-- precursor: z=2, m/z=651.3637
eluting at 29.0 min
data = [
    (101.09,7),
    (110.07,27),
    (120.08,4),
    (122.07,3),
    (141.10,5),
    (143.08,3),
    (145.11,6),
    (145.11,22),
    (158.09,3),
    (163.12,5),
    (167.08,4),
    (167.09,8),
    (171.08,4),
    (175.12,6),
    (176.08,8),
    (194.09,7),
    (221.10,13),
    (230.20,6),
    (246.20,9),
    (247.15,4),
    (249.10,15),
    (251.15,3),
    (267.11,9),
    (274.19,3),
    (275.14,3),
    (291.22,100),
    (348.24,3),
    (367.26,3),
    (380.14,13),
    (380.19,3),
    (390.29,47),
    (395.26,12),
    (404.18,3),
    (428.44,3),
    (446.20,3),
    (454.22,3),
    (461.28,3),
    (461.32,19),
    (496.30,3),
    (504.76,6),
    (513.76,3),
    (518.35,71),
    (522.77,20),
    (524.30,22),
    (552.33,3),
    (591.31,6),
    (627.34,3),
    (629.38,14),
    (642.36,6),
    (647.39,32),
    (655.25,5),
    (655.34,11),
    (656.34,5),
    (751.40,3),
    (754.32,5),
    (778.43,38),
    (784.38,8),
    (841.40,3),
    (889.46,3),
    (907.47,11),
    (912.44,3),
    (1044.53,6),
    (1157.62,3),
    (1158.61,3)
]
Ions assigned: immonium H 110.07, a1 230.20, HE-H2O internal 249.10, HE internal 267.11, y1-NH3 274.19, y1 291.22, a2 367.26, y2 390.29, b2 395.26, y3 461.32, a3 496.30, y8-H2O++ 513.76, y4 518.35, y8++ 522.77, b3 524.30, a4 627.34, y5-H2O 629.38, prec-H2O++ 642.36, y5 647.39, b4 655.34, y6 778.43, b5 784.38, b6 841.40, y7-H2O 889.46, y7 907.47, b7 912.44, y8 1044.53
Proposed peptides:
1) (itraq4)-LHEMEGAVK(itraq4): 99%
Formula: C51[13C]6H96N14[15N]2O16S
Explained intensity: 72%
Cleavages seen: 8 of 8
Protein's organism: Homo sapiens
Neutral mass: 1300.713 Da

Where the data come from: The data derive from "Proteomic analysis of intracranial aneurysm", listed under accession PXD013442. Source organism: Homo sapiens. Sample details: material: brain vessel tissue; groups in itraq mix: control and three intracranial aneurysm subgroups (pooled). Cleavage enzyme: trypsin. Spectra were recorded on LTQ Orbitrap using HCD fragmentation.